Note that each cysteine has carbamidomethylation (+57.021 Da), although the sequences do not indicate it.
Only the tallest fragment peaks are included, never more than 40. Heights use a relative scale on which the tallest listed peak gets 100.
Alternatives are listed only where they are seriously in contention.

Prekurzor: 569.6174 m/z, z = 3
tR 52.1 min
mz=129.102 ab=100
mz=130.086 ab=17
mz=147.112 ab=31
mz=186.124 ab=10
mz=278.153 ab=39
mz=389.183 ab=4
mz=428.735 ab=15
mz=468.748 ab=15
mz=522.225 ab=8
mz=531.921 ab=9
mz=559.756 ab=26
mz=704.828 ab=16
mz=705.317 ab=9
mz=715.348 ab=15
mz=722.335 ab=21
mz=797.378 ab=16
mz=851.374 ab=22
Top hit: LGKHEYKESIDEMK (very high)
Chemical formula: C74H119N19O25S; Calculated monoisotopic mass: 1705.8345 Da; Share of listed intensity explained: 89%; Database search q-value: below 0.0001; Source protein: Bacterioferritin (bfr-II, Q88NX1); Protein positions: 40-53; Species: Pseudomonas putida; Neutral mass: 1705.830 Da
Assignments:
y1-H2O 129.10
y1-NH3 130.09
y1 147.11
int GK 186.12
y2 278.15
y3-H2O 389.18
b7++ 428.74
y4 522.23
y13+++ 531.92
y11++ 704.83
y6-NH3 705.32
b12++ 715.35
y6 722.34
y13++ 797.38
y7 851.37

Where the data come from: Species of origin: Pseudomonas putida KT2440. Recorded for this sample: strain: PaW85 (KT2440 isogenic); material: whole cells; genotype: wild type; medium: M9 glucose + casamino acids; time: mid-log phase. The protease here was trypsin. The mass spectrometer used for acquisition was LTQ Orbitrap XL.